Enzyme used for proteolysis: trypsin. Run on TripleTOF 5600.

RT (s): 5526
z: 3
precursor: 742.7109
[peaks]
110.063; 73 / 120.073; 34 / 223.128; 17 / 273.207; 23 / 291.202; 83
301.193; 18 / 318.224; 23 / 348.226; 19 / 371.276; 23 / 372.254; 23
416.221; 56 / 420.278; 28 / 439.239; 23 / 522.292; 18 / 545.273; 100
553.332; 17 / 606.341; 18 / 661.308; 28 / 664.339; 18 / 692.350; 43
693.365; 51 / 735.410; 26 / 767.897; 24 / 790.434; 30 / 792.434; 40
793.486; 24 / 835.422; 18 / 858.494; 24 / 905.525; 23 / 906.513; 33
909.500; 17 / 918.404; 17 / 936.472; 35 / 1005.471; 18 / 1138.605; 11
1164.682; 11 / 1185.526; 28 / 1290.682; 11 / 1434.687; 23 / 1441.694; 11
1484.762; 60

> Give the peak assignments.
273.207	a2
416.221	b3
545.273	b4
606.341	y3
661.308	b10++
692.350	b5
693.365	y4
767.897	y11++
792.434	y5
905.525	y6
936.472	b7
1434.687	b11

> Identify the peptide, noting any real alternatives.
(+144.10)-GVDEFPFC(+45.99)VHLVSWEK(+144.10) 99%

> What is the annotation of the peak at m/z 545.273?
The peak at m/z 545.273 is assigned to b4, which represents the first 4 residues (GVDE), charge 1+.

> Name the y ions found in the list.
y3, y4, y5, y6 and y11.